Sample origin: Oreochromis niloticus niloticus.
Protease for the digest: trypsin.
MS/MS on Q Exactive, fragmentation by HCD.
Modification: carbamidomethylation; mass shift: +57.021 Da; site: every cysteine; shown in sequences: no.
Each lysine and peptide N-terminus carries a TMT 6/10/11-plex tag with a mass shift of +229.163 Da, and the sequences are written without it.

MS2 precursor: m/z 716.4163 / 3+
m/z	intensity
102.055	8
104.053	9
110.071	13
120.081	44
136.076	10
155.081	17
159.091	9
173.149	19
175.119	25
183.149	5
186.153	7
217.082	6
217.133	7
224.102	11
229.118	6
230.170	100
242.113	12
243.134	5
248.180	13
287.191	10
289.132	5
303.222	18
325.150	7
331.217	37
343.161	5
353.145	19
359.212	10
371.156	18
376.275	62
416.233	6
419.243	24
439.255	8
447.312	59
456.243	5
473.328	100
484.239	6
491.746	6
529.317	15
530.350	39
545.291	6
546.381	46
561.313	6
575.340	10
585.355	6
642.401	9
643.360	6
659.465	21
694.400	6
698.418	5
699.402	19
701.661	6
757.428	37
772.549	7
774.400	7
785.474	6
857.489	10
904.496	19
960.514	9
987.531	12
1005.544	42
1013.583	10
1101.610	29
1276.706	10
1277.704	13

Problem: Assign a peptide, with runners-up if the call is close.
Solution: EGIIDFTPGSELLVAK
Estimated confidence: confident
Could also be: -

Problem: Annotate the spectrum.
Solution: [(102.055, "imm(E)"), (120.081, "imm(F)"), (224.102, "int(PGS-H2O)"), (230.170, "intact tag"), (242.113, "int(PGS)"), (331.217, "a1"), (343.161, "int(TPGS)"), (359.212, "b1"), (371.156, "int(PGSE)"), (376.275, "y1"), (416.233, "b2"), (447.312, "y2"), (484.239, "int(PGSEL)"), (529.317, "b3"), (546.381, "y3"), (642.401, "b4"), (659.465, "y4"), (757.428, "b5"), (772.549, "y5"), (904.496, "b6"), (987.531, "b7-H2O"), (1005.544, "b7")]

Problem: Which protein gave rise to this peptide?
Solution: Myosin Ic, paralog b (MYO1C, A0A669D887), residues 1052 to 1067.

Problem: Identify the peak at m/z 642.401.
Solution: The identity of the m/z 642.401 peak is b4: the first 4 residues (EGII), charge 1+.

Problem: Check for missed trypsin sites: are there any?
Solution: No site was missed.